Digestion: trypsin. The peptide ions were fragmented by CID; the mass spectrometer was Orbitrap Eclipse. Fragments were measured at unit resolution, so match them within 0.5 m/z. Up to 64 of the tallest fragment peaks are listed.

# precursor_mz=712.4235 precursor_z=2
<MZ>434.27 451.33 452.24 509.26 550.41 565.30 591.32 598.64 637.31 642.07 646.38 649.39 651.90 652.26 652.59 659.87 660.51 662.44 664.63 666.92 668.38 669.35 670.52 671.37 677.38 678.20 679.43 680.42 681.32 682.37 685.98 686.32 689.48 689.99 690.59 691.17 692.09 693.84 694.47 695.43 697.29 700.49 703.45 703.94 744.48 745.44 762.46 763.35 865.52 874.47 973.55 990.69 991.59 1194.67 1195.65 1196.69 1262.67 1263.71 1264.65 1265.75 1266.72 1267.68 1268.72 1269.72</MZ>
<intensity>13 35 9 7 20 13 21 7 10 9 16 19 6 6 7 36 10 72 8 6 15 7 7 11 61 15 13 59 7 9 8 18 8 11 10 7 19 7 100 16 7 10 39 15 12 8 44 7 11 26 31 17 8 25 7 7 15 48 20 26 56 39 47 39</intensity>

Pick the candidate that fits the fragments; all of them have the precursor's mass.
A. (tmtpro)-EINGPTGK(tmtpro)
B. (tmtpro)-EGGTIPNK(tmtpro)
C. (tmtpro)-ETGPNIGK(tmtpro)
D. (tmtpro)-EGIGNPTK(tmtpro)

(B)

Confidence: high, 95%
Identified fragments:
| m/z | ion |
|---|---|
| 434.27 | b1 |
| 451.33 | y1 |
| 452.24 | y1 iso1 |
| 565.30 | y2 |
| 649.39 | b4 |
| 662.44 | y3 |
| 703.45 | parent-H2O(2+) |
| 744.48 | b5-H2O |
| 762.46 | b5 |
| 763.35 | b5 iso1 |
| 973.55 | b7 |
| 990.69 | y7 |
| 991.59 | y7 iso1 |